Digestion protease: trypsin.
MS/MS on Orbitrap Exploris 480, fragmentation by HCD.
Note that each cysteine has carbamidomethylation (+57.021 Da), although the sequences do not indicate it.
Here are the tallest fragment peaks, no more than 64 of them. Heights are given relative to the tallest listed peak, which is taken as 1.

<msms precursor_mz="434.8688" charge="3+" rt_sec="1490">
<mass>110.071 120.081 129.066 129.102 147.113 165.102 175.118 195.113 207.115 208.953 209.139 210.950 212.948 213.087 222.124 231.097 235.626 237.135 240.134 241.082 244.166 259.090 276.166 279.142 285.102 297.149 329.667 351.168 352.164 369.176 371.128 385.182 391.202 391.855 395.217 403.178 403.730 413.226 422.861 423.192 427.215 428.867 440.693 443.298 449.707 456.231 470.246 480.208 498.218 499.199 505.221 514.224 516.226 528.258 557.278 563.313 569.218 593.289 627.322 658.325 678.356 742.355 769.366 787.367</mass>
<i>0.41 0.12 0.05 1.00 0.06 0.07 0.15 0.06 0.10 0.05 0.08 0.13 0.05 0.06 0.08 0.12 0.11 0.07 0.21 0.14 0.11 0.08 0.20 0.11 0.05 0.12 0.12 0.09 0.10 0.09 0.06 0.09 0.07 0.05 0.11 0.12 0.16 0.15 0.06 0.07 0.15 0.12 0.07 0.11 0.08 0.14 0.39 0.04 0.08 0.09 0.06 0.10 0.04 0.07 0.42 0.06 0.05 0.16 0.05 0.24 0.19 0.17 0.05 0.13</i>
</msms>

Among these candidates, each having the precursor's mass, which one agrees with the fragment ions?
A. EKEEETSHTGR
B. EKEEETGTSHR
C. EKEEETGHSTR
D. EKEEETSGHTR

Answer: D
How many b and y ions does each candidate match? 9 for A, 7 for B, 9 for C and 13 for D.

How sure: 0.99
Annotation: 110.07 Imm-H | 175.12 y1 | 207.12 y3^2 | 213.09 internal-ET-18 | 231.10 internal-ET | 235.63 y4^2 | 240.13 b2-18 | 241.08 internal-EE-18 | 259.09 internal-EE | 276.17 y2 | 279.14 y5^2 | 329.67 y6^2 | 369.18 b3-18 | 385.18 y7-18^2 | 391.86 y10^3 | 395.22 y3-18 | 413.23 y3 | 428.87 parent-18^3 | 449.71 y8-18^2 | 470.25 y4 | 498.22 b4-18 | 499.20 b4-17 | 514.22 b9^2 | 516.23 b4 | 557.28 y5 | 658.33 y6 | 787.37 y7